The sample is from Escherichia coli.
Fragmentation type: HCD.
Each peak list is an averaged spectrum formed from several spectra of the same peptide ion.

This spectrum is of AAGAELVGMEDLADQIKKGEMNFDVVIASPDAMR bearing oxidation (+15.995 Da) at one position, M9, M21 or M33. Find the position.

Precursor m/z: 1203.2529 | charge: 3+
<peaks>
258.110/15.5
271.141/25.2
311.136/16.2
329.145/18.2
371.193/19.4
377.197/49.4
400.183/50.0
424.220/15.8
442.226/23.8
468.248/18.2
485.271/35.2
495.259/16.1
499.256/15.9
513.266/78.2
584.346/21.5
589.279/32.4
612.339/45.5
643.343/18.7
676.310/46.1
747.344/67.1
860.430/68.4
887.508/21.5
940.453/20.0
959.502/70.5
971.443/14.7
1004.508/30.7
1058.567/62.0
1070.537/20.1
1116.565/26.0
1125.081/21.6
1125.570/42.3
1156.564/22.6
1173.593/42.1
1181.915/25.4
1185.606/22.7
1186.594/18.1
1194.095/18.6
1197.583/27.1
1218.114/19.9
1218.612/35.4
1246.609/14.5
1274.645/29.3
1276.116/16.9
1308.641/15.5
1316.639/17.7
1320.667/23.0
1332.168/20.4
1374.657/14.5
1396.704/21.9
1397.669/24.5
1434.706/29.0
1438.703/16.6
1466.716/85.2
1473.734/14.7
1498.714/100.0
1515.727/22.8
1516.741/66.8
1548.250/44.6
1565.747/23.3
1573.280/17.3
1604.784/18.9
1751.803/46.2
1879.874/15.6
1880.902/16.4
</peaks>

Position of the modification: M9. Written out: AAGAELVGM(ox)EDLADQIKKGEMNFDVVIASPDAMR. Ion(s) y18^2 at 1004.508, y23^2 at 1274.645 and y16 at 1751.803: match for M9, no match for M21. ion(s): y8 at 860.430, y9 at 959.502 and b28^2 at 1466.716 | fits: M9 | does not fit: M33.

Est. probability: 0.99
Peaks accounted for:
int GAE: 258.110
b4: 271.141
int AGAE: 329.145
int GAEL: 371.193
y3: 377.197
b5: 400.183
a6: 485.271
b6-18: 495.259
b6: 513.266
a7: 584.346
y5: 589.279
b7: 612.339
y6: 676.310
y7: 747.344
y8: 860.430
y17^2: 940.453
y9: 959.502
y18^2: 1004.508
y10: 1058.567
y20-17^2: 1116.565
y20^2: 1125.081
y20^2 iso1: 1125.570
y11-17: 1156.564
y11: 1173.593
p-64^3: 1181.915
p-17^3: 1197.583
y23^2: 1274.645
b25-17^2: 1316.639
y12: 1320.667
y24^2: 1332.168
b26^2: 1374.657
y25^2: 1396.704
y13: 1434.706
b28^2: 1466.716
y27^2: 1498.714
y28^2: 1548.250
y14: 1565.747
y29^2: 1604.784
y16: 1751.803
y17: 1879.874
y17 iso1: 1880.902